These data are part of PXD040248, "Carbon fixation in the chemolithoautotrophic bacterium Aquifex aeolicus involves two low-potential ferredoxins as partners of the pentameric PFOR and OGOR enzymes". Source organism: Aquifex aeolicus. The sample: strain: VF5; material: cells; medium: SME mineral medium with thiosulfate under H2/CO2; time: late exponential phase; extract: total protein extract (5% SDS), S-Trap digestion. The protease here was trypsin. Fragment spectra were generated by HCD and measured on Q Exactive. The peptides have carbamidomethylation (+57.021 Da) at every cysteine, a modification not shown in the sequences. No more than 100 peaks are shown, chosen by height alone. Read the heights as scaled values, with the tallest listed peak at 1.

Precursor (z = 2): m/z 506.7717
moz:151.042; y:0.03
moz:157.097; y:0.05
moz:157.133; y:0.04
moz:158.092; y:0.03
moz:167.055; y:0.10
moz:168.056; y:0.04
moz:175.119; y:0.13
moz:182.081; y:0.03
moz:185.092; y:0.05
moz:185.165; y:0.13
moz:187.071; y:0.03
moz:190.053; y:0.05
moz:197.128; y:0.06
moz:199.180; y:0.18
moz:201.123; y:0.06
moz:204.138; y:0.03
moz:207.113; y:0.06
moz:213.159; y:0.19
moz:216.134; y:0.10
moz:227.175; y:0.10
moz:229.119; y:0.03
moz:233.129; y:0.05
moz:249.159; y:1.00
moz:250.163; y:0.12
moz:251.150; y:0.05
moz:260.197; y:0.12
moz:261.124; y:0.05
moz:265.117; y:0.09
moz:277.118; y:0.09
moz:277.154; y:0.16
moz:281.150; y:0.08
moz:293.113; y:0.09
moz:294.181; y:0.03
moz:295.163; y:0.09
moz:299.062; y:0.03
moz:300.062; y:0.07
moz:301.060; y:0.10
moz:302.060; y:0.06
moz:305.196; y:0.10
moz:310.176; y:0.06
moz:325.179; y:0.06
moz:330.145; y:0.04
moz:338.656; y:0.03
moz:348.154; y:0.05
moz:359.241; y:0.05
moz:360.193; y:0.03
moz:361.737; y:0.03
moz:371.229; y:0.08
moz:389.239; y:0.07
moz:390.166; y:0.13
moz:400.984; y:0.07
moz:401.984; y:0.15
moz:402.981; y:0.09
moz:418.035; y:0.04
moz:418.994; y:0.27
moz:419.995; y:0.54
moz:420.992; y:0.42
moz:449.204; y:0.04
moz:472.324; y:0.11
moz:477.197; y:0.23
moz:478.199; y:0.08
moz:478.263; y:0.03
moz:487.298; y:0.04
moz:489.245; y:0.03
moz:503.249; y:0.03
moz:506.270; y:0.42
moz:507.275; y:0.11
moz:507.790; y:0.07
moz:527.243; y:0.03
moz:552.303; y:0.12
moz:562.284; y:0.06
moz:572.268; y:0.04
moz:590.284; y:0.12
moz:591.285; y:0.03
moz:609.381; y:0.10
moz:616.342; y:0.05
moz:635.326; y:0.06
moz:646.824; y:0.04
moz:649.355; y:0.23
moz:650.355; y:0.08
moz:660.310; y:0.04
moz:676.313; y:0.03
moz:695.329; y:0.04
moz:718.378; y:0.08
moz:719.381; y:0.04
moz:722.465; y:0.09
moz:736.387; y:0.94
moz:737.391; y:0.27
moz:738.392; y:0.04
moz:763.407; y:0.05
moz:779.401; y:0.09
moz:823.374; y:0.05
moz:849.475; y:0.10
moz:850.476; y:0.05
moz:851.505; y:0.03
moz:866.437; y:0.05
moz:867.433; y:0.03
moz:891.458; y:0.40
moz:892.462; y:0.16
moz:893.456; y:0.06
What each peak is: 260.197 -> y2 +LK, 389.239 -> y3 +E, 552.303 -> y4 +Y, 649.355 -> y5 +P, 325.179 -> y5++, 736.387 -> y6 +S, 849.475 -> y7 +I, 277.154 -> b2 +YI, 866.437 -> b7, 371.229 -> y3-H2O, 718.378 -> y6-H2O, 249.159 -> a2, 330.145 -> internal-SPY-H2O, 348.154 -> internal-SPY, 390.166 -> internal-PYE, 477.197 -> internal-SPYE, 503.249 -> internal-PYEL, 250.163 -> a2 13C, 478.199 -> internal-SPYE 13C, 650.355 -> y5 13C, 719.381 -> y6-H2O 13C, 737.391 -> y6 13C, 738.392 -> y6 13C2, 850.476 -> y7 13C, 867.433 -> b7 13C
Sequence: YISPYELK (high)
Modified residues: none
Chemical formula: C49H73N9O14
Calculated monoisotopic mass: 1011.5277 Da
Mass error: +1.1 ppm
Matched intensity: 39%
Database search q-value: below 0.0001
Organism: Aquifex aeolicus
Neutral mass: 1011.529 Da